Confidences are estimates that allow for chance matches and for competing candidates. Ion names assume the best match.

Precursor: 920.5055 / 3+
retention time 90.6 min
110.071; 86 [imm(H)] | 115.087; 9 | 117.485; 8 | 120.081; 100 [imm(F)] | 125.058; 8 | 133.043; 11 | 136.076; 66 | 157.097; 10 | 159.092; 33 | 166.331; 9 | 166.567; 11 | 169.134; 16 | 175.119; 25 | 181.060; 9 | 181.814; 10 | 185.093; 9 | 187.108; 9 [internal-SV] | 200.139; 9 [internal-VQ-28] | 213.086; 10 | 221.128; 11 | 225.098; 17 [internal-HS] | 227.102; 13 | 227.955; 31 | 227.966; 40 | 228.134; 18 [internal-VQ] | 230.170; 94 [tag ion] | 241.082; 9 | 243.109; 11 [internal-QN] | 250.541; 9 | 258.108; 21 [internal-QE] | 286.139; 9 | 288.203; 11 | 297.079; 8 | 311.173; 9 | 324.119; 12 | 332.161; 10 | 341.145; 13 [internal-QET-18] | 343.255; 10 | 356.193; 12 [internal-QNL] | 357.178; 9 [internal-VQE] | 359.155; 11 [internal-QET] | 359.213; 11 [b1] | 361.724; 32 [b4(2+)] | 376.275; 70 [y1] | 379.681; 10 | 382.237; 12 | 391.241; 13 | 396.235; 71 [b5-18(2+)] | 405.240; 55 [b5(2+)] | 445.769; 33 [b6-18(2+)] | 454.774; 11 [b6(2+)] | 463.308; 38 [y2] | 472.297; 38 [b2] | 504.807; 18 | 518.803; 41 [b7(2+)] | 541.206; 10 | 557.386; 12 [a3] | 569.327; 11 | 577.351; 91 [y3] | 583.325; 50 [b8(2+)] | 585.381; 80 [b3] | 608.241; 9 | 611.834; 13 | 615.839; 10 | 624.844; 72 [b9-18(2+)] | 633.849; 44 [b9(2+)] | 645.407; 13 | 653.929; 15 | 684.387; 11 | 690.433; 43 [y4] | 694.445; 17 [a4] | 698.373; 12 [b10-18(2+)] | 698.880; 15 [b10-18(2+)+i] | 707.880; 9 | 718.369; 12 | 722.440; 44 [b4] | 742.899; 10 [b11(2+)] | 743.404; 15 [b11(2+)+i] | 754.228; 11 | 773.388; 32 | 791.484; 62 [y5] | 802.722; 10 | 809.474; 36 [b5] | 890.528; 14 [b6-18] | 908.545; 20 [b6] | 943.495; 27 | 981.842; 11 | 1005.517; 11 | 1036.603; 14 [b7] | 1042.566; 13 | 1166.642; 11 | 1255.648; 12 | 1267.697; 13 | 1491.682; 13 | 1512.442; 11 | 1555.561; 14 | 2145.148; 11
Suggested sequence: (tmt)-ELLHSVQETFAQNLETINSK(tmt)
Conf.: 0.99
Mods: a TMT 6/10/11-plex tag on the N-terminus and a TMT 6/10/11-plex tag on K20
Elemental formula: C116[13C]8H201N29[15N]2O39
Intensity explained: 65%
Backbone bonds with an ion: 15 of 19
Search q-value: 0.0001
Protein's organism: Drosophila melanogaster
Order taken from the database: F10-A11, Q12-E15

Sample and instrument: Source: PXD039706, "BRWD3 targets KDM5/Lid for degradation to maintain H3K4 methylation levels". The sample was prepared from Drosophila melanogaster. The digestion used trypsin. Instrument and fragmentation method: Orbitrap Fusion, HCD.